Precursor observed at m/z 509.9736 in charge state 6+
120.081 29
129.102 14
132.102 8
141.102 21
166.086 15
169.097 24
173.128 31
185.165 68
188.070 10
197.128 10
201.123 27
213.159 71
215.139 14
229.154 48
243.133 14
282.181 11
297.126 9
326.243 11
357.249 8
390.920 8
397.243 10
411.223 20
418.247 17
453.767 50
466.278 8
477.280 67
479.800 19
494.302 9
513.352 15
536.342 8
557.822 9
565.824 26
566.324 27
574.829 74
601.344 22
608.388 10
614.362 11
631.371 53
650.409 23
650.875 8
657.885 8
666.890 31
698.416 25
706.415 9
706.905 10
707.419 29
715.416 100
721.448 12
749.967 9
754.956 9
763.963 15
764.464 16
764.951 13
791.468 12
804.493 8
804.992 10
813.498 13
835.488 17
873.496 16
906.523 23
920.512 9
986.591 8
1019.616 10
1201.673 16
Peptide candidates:
1. VLLSEKKISSIQSIVPALEIANAHRKPL (0.99)
Modified residues: none
Chemical formula: C138H240N38O39
Calculated mass: 3053.7965 Da
Precursor error: +0.5 ppm
Intensity explained: 81%
Backbone bonds with an ion: 17 of 27
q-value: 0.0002
From protein: 60 kDa heat shock protein, mitochondrial (HSPD1, P10809)
Protein positions: 244-271
Order not fixed by the main ion series: V1-L2, S4-S13
Matched peaks: y1 (132.10); internal PA-CO (141.10); internal PA (169.10); internal LS-CO (173.13); a2 (185.17); internal VP (197.13); internal LS (201.12); b2 (213.16); internal LE-CO (215.14); y2 (229.15); internal LE (243.13); internal PAL (282.18); b3 (326.24); y3 (357.25); internal SIVP (397.24); internal PALE (411.22); y7++ (418.25); y8++ (453.77); y13+++ (477.28); y4 (513.35); y10-H2O++ (565.82); y10-H2O++ isotope (566.32); y10++ (574.83); y11++ (631.37); y5 (650.41); y12-H2O++ (657.89); y12++ (666.89); b13-H2O++ (698.42); y13-H2O++ (706.42); y13-NH3++ (706.91); b13++ (707.42); y13++ (715.42); y6 (721.45); b14-H2O++ (754.96); b14++ (763.96); b14++ isotope (764.46); y14++ (764.95); b15-H2O++ (804.49); b15-H2O++ isotope (804.99); b15++ (813.50); y7 (835.49); y8 (906.52); y9 (1019.62)

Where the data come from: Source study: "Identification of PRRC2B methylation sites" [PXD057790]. Origin (species): Homo sapiens. Recorded for this sample: strain: HEK 293T; extract: chymotrypsin digest. Proteins were cut into peptides with chymotrypsin. The instrument was Q Exactive, and the fragmentation method was HCD.